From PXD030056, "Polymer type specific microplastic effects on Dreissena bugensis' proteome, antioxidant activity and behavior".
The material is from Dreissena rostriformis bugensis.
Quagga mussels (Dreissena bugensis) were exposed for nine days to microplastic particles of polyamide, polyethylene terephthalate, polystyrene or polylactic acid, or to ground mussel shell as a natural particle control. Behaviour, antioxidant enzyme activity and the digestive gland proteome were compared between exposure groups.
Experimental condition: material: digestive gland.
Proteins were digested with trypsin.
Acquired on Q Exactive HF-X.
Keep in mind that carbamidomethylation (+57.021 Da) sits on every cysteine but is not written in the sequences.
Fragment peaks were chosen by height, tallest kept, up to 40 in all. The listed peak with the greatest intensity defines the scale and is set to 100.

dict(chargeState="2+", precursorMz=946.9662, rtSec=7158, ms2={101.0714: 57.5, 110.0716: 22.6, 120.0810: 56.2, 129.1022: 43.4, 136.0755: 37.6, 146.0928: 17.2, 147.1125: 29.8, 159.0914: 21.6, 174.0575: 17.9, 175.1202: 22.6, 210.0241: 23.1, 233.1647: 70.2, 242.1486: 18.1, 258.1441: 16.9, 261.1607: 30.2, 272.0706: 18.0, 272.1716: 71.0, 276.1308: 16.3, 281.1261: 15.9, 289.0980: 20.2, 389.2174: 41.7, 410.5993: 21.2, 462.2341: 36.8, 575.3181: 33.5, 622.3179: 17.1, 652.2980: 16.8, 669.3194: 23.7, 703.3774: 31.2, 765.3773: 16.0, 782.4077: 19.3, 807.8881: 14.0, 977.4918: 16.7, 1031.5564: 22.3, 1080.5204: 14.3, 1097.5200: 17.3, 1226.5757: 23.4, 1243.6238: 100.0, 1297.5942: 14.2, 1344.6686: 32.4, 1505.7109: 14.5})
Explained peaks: y1 = 147.1125, y3 = 462.2341, y4 = 575.3181, y5 = 703.3774, y8 = 1031.5564, y10 = 1243.6238, y10 2+ = 622.3179, y11 = 1344.6686, b2 = 261.1607, b3 = 389.2174, y1-H2O = 129.1022, y2-H2O = 258.1441, y13-H2O 2+ = 807.8881, a2 = 233.1647, int LQ = 242.1486, int QC = 289.0980, int PDNTLQ = 669.3194, Imm-Q = 101.0714, Imm-F = 120.0810, Imm-W = 159.0914
Top hit: LFQCTPDNTLQLWEK (secure, 99%)
Modified residues: only the fixed ones
Elemental formula: C85H129N21O26S
Error: +2.1 ppm
Matched intensity: 62%
Cleavages seen: 9 of 14
Observed mass: 1891.918 Da